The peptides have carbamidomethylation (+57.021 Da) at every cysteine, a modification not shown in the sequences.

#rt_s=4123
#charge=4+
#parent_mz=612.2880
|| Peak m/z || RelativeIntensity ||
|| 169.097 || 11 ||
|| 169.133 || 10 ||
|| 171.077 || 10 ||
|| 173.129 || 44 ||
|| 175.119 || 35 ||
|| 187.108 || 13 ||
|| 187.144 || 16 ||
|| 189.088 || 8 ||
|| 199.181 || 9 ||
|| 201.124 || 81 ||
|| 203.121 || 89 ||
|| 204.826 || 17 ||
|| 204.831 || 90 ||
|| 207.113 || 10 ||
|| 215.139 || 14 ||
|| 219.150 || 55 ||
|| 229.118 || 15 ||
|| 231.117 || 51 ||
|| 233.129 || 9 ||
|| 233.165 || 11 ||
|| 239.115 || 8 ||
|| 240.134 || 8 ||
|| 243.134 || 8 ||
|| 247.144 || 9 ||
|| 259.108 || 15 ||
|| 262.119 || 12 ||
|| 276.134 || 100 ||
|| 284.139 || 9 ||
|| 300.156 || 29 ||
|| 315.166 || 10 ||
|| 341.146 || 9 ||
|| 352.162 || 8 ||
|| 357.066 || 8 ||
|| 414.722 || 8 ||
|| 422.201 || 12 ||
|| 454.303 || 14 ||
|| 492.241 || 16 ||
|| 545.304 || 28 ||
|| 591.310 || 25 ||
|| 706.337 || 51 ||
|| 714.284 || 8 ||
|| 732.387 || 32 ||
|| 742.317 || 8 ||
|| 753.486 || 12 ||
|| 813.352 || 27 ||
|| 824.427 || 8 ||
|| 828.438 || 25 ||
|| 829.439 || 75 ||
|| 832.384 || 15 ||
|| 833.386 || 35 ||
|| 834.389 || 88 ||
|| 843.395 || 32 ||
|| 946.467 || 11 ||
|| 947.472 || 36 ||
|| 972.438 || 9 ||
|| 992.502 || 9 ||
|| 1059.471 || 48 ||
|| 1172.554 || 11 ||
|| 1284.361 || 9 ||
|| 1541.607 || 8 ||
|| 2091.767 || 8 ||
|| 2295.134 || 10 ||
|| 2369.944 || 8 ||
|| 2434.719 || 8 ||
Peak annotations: {"175.119": "y1 +R", "492.241": "y4 +ETS", "591.310": "y5 +V", "706.337": "y6 +D", "843.395": "y7 +H", "422.201": "y7++", "972.438": "y8 +E", "1059.471": "y9 +S", "1172.554": "y10 +L", "247.144": "b2 +VF", "742.317": "b6", "813.352": "b7 +A", "219.150": "a2", "315.166": "int(NSL)", "352.162": "int(HDV)"}
Matches:
* VFDNHEAFNSLLSEHDVETSR [0.99]
Modifications: none
Formula: C105H156N30O38
Monoisotopic mass: 2445.1197 Da
Precursor error: +1.3 ppm
Intensity explained: 23%
Bond coverage: 11 of 20

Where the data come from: Proteins were cut into peptides with trypsin. Tandem mass spectra were obtained on Q Exactive.